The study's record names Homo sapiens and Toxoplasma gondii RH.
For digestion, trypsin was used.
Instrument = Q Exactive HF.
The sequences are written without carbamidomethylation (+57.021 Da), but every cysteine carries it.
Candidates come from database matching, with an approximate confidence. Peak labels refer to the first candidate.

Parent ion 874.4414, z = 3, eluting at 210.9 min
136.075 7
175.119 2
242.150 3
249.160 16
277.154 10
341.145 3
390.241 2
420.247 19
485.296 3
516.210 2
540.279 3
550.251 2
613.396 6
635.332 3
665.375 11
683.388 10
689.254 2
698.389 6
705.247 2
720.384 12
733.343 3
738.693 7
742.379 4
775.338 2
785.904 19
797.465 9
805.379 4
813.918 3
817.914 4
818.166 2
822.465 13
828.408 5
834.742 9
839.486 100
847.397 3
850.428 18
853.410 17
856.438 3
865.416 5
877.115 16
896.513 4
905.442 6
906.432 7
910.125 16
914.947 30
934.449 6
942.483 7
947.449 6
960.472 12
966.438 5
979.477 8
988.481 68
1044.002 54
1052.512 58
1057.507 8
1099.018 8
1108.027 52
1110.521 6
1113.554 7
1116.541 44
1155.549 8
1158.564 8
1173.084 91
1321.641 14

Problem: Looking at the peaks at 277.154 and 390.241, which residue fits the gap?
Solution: Gap: 113.087 | Match: leucine or isoleucine (L/I) | Residue mass: 113.084

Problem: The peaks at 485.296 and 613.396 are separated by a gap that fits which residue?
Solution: Here the gap is 128.100, a match for lysine (K) with its residue mass of 128.095.

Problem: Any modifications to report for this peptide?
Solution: None.

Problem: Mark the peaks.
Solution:
y1	175.119
y4	485.296
y5	613.396
y7	839.486
y7++	420.247
y11++	635.332
y13++	720.384
y14++	785.904
y15++	850.428
y16++	914.947
y17++	988.481
y18++	1052.512
y19++	1116.541
y20++	1173.084
b2	277.154
b3	390.241
y7-NH3	822.465
y16-NH3++	906.432
y17-H2O++	979.477
y18-NH3++	1044.002
y19-NH3++	1108.027
b7-NH3	905.442
a2	249.160
int. LQ	242.150
int. PEKPGR	665.375
Imm-Y	136.075

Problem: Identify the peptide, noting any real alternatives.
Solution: YILQQFEEMGLVESDPEKPGRR
Estimated confidence: high, 99%

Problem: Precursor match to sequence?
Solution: Theoretical m/z = 874.4391, thus error = +2.6 ppm.